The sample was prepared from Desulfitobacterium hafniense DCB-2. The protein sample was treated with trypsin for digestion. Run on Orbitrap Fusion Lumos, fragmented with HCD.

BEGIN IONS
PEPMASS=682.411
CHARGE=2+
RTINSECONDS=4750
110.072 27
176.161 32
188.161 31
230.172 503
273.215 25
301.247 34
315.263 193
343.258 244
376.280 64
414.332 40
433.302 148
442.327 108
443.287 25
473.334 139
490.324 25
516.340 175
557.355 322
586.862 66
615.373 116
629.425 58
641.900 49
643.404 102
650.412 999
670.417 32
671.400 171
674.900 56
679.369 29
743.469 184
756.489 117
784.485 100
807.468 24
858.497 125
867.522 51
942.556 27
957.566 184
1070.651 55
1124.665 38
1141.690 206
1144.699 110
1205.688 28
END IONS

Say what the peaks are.
mz,ion
230.172,whole tag
315.263,a1
343.258,b1
376.280,y1
414.332,a2
433.302,y2
442.327,b2
516.340,y3-CH4SO
557.355,b3
629.425,y4-CH4SO
643.404,a4
650.412,prec-CH4SO^2
671.400,b4
743.469,y5-CH4SO
756.489,a5
784.485,b5
807.468,y5
858.497,y6-CH4SO
867.522,b6-CH4SO
957.566,y7-CH4SO

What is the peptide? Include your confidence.
(+229.16)-IVDNLM(+15.99)GK(+229.16)
Estimated confidence: confident, 99%

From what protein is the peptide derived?
CO-methylating acetyl-CoA synthase (Dhaf_2797, B8FXA2), residues 169 to 176.

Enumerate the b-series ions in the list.
b1, b2, b3, b4 and b5.

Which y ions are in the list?
y1, y2 and y5.

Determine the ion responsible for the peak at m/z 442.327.
The ion observed at m/z 442.327 is b2. It represents the first 2 residues (IV), charge 1+.